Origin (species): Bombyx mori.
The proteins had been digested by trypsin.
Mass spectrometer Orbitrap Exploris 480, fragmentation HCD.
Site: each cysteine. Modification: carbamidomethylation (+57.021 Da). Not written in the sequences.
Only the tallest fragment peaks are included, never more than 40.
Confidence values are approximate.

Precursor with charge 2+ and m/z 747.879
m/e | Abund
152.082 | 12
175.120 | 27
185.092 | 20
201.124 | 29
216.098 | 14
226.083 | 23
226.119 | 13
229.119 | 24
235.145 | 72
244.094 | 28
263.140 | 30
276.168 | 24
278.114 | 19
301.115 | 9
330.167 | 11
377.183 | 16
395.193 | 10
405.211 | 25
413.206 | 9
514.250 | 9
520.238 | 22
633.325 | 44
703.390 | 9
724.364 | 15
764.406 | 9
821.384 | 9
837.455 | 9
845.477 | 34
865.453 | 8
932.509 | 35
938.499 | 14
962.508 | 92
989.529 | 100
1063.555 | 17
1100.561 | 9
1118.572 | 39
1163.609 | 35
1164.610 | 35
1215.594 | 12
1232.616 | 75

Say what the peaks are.
y1 at 175.120 | internal LD-CO at 201.124 | internal NE-CO at 216.098 | internal NE-H2O at 226.083 | internal LD at 229.119 | a2 at 235.145 | internal NE at 244.094 | b2 at 263.140 | y2 at 276.168 | internal YN at 278.114 | internal NEG at 301.115 | b3 at 377.183 | y3 at 405.211 | y4 at 520.238 | y5 at 633.325 | y7 at 845.477 | y8 at 932.509 | y9 at 989.529 | y10-H2O at 1100.561 | y10 at 1118.572 | y11-NH3 at 1215.594 | y11 at 1232.616

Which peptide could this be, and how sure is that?
VYNEGSVILDETR
Match confidence: 99%
Alternative assignments: -